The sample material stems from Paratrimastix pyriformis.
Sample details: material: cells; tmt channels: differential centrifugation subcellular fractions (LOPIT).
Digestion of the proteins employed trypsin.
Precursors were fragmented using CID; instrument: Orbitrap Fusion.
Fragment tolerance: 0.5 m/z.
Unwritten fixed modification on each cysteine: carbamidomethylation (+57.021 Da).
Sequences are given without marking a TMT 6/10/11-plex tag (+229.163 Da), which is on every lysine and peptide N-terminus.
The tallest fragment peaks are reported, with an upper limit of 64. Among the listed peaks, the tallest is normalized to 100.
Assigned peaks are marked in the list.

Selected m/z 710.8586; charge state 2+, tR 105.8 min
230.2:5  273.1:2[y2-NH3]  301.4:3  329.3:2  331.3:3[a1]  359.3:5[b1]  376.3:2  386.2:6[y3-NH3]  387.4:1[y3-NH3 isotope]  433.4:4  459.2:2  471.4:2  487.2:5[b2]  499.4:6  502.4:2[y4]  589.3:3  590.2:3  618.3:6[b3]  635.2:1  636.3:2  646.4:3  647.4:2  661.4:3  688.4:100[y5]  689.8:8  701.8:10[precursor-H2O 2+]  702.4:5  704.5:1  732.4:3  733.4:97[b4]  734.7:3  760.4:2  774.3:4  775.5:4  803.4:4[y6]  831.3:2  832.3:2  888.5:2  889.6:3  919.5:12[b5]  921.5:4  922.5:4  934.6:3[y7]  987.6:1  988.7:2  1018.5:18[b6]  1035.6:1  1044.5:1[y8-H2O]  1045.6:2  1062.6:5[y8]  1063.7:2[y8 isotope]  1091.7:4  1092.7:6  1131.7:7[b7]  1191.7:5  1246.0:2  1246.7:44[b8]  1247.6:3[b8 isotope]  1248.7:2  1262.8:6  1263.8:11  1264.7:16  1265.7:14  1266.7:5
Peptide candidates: {"EQMDWVLDR": "99%"}
Theoretical neutral mass: 1419.7019 Da
Precursor error: +0.5 ppm
Intensity explained: 67%
Bonds covered: 8 of 8
Protein's organism: Paratrimastix pyriformis
Stretches of unproven order: none